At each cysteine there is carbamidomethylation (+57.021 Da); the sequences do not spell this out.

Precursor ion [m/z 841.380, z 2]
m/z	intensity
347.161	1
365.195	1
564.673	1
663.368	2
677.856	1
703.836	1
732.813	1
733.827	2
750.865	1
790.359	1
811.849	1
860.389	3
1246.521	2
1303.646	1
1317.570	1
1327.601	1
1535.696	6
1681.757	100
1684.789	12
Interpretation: HGAVADAAEAEASFHAQ [strong, 90%]
Elemental formula: C71H104N22O26
Monoisotopic mass: 1680.7492 Da
Share of listed intensity explained: 82%
Backbone bonds with an ion: 5 of 16
From protein: ASC-1 homology domain protein (CCNA_00804, A0A0H3C5L6)
Protein's organism: Caulobacter vibrioides
Neutral mass: 1680.745 Da
Specificity: one end was not made by the enzyme
Identified fragments:
365.195 → b4
860.389 → y8
1246.521 → y12
1317.570 → y13
1327.601 → b14
1535.696 → b16
1681.757 → p

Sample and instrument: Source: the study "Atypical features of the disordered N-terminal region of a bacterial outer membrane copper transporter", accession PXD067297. Species of origin: Caulobacter vibrioides NA1000. Experimental condition: strain: NA1000; medium: PYE. The digestion used trypsin. The peptides were measured on timsTOF Pro.